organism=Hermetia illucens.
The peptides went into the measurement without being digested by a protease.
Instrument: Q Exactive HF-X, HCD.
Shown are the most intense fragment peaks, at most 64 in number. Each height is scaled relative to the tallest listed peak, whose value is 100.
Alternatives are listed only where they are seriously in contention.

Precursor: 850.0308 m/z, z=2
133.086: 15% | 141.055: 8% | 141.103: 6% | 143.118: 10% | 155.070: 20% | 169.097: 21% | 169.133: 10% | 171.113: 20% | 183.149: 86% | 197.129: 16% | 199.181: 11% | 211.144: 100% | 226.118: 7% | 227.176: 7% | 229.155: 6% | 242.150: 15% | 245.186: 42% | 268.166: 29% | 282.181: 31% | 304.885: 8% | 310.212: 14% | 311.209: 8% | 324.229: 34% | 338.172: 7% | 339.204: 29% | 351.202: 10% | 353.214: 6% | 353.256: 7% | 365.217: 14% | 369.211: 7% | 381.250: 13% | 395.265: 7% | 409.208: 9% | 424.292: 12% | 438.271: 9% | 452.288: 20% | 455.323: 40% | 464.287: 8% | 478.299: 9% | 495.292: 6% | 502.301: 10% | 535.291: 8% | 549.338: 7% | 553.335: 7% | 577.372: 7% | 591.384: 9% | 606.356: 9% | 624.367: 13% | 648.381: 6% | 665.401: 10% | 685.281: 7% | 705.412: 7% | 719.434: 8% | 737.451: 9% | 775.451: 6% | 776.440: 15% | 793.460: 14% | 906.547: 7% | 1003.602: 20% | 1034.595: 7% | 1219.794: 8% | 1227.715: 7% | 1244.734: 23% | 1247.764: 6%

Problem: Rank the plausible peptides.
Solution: GLAPLPLGLNGLGAPLLL (prob. 99%)

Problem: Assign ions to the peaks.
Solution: 143.118 a_2; 171.113 b_2; 226.118 internal GAP; 227.176 y_2-H2O; 242.150 b_3; 245.186 y_2; 268.166 internal PLG; 282.181 internal LAP; 311.209 a_4; 324.229 internal LPL; 339.204 b_4; 381.250 internal LPLG; 395.265 internal LAPL; 424.292 a_5; 452.288 b_5; 455.323 y_4; 495.292 internal PLGLN; 549.338 b_6; 591.384 internal PLPLGL; 1003.602 b_11; 1227.715 b_14-NH3; 1244.734 b_14; 1247.764 y_13